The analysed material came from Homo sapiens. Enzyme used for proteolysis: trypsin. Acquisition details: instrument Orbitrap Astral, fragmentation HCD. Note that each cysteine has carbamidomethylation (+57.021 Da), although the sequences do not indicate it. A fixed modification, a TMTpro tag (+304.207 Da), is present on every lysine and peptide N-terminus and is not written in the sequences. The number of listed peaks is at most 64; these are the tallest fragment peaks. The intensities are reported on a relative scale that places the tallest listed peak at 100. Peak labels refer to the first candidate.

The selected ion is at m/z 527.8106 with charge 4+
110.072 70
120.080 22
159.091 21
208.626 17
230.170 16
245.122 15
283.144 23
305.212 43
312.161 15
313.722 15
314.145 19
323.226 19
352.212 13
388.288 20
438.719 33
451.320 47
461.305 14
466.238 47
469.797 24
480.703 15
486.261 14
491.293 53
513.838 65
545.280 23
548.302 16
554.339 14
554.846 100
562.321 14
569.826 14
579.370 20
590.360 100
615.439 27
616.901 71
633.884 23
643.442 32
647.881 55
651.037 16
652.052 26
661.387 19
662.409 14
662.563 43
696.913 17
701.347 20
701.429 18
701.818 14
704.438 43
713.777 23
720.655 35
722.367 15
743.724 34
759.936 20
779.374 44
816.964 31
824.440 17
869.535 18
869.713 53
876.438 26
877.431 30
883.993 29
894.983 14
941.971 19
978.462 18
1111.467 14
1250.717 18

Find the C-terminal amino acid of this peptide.
Arginine, R.

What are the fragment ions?
| m/z | ion |
|---|---|
| 466.24 | y4+ |
| 722.37 | y6+ |
| 779.37 | y7+ |
| 876.44 | y8+ |
| 438.72 | y8++ |
| 759.94 | y11++ |
| 491.29 | b1+ |
| 590.36 | b2+ |
| 616.90 | b5++ |
| 245.12 | y2-NH3+ |
| 314.15 | internal GQQ |
| 643.44 | internal PIK |
| 120.08 | imm(F) |
| 159.09 | imm(W) |
| 305.21 | intact tag |

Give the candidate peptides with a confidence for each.
WVPIKPGQQGFSR
Chance of being right: 99%